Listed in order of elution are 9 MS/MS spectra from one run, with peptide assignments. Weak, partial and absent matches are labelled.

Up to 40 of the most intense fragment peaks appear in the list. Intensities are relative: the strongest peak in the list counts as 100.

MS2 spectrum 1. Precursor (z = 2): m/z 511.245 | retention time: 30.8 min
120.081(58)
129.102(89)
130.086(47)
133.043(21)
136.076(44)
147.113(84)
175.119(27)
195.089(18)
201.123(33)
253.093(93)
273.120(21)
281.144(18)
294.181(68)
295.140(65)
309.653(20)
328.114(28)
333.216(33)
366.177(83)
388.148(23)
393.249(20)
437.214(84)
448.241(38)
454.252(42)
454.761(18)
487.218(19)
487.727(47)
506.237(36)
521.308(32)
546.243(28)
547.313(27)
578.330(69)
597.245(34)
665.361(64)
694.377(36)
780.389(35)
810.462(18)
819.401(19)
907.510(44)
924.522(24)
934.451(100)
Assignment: SQ[Ammonia-loss]EFVDSVK [65%]
Neutral mass: 1020.475 Da
Identified fragments: y1 (147.113) | y3 (333.216) | y4 (448.241) | y5 (547.313) | y6 (694.377) | y8 (934.451) | b3 (328.114) | y1-H2O (129.102) | y1-NH3 (130.086) | Q[Ammonia-loss]EF internal (388.148) | Q[Ammonia-loss]EFV internal (487.218) | imm. F (120.081)

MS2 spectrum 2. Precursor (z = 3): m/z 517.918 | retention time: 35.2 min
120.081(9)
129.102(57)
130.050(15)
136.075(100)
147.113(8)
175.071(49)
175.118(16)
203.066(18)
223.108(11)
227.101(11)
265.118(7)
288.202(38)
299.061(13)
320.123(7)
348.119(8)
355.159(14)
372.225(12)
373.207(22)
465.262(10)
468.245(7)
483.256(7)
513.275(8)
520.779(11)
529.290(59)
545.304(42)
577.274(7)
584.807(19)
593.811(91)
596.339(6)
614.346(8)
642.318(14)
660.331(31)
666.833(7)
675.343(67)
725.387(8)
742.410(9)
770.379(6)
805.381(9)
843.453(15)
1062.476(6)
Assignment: DSYEQRIN[Deamidated]GAEIR [99%]
Intensity explained: 69%
Bond coverage: 8 of 12
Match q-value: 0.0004
Neutral mass: 1550.732 Da
Identified fragments: y1 (175.118) | y2 (288.202) | y5 (545.304) | y6 (660.331) | y8^2 (465.262) | y9^2 (529.290) | y10^2 (593.811) | y11^2 (675.343) | b2 (203.066) | y6-H2O (642.318) | y9-NH3^2 (520.779) | y10-H2O^2 (584.807) | y11-NH3^2 (666.833) | b3-H2O (348.119) | a2 (175.071) | QRIN[Deamidated] internal (513.275) | YEQR internal (577.274) | imm. Y (136.075)

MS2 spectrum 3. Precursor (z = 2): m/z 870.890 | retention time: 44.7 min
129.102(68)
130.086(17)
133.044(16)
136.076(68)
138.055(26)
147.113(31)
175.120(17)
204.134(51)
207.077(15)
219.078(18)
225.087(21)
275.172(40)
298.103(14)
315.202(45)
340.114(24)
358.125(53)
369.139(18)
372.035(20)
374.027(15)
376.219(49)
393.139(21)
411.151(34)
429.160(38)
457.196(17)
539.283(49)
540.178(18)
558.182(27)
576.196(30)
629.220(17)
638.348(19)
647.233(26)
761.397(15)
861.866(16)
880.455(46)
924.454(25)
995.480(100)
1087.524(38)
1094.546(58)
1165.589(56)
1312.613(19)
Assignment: [Acetyl]-EADAM[Oxidation]AVDGGQVYTAGK [45%]
Neutral mass: 1739.765 Da
Identified fragments: y1 (147.113) | y2 (204.134) | y3 (275.172) | y4 (376.219) | y5 (539.283) | y6 (638.348) | y9 (880.455) | y10 (995.480) | y11 (1094.546) | y12 (1165.589) | y13 (1312.613) | b3 (358.125) | b4 (429.160) | b5 (576.196) | b6 (647.233) | y1-H2O (129.102) | y1-NH3 (130.086) | b2-H2O (225.087) | b3-H2O (340.114) | b4-H2O (411.151) | b5-H2O (558.182) | b6-H2O (629.220) | AM[Oxidation] internal (219.078) | imm. Y (136.076)

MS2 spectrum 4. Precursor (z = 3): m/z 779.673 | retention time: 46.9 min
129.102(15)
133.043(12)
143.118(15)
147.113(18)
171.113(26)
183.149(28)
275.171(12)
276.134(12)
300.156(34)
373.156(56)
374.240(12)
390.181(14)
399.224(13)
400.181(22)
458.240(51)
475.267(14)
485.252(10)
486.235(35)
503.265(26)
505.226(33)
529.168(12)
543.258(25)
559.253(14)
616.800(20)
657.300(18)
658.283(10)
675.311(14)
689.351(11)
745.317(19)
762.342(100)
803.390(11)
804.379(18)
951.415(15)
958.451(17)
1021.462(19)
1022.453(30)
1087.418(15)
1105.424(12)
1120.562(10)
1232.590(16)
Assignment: VAEVC[Carbamidomethyl]PDC[Carbamidomethyl]SSPIAM[Oxidation]DN[Deamidated]AEVQK [95%]
Intensity explained: 38%
Bond coverage: 12 of 20
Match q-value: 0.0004
Neutral mass: 2335.997 Da
Identified fragments: y1 (147.113) | y2 (275.171) | y3 (374.240) | y6 (689.351) | y7 (804.379) | y8 (951.415) | y9 (1022.453) | y11 (1232.590) | y11^2 (616.800) | b2 (171.113) | b3 (300.156) | b4 (399.224) | b5 (559.253) | b10 (1105.424) | y1-H2O (129.102) | y9-CH4SO (958.451) | b10-H2O (1087.418) | a2 (143.118) | imm. C(cam) (133.043)

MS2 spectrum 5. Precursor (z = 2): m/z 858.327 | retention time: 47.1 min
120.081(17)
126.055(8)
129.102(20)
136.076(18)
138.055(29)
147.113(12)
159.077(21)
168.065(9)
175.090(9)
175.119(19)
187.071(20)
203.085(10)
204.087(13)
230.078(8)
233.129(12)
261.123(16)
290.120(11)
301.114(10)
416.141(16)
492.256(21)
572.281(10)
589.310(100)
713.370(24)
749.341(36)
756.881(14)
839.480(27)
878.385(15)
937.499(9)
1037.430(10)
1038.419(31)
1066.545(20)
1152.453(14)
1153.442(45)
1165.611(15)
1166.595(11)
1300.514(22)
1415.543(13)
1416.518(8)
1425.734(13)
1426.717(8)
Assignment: DANDFDC[Carbamidomethyl]Q[Deamidated]C[Carbamidomethyl]PPGYR [99%]
Intensity explained: 57%
Bond coverage: 10 of 13
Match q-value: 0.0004
Neutral mass: 1714.639 Da
Identified fragments: y1 (175.119) | y4 (492.256) | y5 (589.310) | y6 (749.341) | y7 (878.385) | y8 (1038.419) | y9 (1153.442) | y10 (1300.514) | y11 (1415.543) | b2 (187.071) | b3 (301.114) | b4 (416.141) | y5-NH3 (572.281) | a2 (159.077) | ND internal (230.078) | imm. F (120.081) | imm. Y (136.076)

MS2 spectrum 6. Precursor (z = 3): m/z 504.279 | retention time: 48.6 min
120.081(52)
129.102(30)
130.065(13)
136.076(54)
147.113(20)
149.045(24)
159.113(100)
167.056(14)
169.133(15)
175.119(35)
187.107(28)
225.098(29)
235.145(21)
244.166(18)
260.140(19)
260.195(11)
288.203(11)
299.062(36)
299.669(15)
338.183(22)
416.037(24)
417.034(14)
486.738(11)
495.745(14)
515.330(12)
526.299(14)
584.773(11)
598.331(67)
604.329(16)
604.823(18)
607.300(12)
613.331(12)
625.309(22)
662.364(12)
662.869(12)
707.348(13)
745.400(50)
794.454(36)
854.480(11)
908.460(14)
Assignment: unassigned
Neutral mass: 1509.815 Da

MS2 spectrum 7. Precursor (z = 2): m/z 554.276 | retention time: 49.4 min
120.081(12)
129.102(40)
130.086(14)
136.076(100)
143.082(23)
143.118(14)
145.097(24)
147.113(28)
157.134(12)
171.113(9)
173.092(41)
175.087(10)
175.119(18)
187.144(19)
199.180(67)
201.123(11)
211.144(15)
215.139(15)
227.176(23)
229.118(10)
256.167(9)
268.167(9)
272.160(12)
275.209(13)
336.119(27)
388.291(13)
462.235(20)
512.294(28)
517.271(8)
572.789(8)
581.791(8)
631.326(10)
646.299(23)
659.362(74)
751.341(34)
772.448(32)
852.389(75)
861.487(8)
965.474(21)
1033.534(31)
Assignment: AAITSW[Oxidation]WEK [70%]
Neutral mass: 1106.537 Da
Identified fragments: y1 (147.113) | y3 (462.235) | y5 (751.341) | y6 (852.389) | y7 (965.474) | b2 (143.082) | b3 (256.167) | y1-H2O (129.102) | y1-NH3 (130.086) | y4-H2O (646.299)

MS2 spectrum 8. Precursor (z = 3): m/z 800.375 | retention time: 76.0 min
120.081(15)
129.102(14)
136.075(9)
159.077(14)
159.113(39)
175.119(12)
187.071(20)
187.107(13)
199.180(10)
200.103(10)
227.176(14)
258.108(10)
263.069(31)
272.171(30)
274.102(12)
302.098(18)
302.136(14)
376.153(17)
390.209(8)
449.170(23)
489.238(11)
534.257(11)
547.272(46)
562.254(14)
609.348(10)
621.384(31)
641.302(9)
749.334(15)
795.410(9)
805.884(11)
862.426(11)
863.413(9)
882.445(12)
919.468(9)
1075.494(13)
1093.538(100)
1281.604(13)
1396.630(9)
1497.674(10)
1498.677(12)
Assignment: unidentified
Neutral mass: 2398.103 Da

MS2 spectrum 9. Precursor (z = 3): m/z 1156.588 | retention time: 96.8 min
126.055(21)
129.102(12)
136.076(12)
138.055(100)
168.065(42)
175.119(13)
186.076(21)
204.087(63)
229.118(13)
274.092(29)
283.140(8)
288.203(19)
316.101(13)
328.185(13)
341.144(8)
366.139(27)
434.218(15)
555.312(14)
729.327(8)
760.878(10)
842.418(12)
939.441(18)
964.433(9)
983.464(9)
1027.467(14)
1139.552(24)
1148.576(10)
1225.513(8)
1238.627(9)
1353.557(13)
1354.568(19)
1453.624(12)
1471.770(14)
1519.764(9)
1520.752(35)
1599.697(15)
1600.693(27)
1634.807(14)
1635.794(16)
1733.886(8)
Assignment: VEVLNPDDTPAQGVTVVVNPGQVTVFTAAN[Deamidated]GMAR [85%]
Intensity explained: 27%
Bond coverage: 12 of 33
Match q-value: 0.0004
Neutral mass: 3466.742 Da
Identified fragments: y1 (175.119) | y4 (434.218) | y9 (939.441) | y11 (1139.552) | y12 (1238.627) | y15 (1520.752) | y15^2 (760.878) | y16 (1634.807) | y17 (1733.886) | b2 (229.118) | b3 (328.185) | b5 (555.312) | b9 (983.464) | PGQ internal (283.140)

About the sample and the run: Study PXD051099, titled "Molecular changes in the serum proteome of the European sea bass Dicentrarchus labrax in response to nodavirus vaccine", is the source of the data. The origin of the sample is Dicentrarchus labrax. Conditions of this sample: material: blood serum. Enzyme: trypsin. Mass spectrometer: Orbitrap Exploris 480.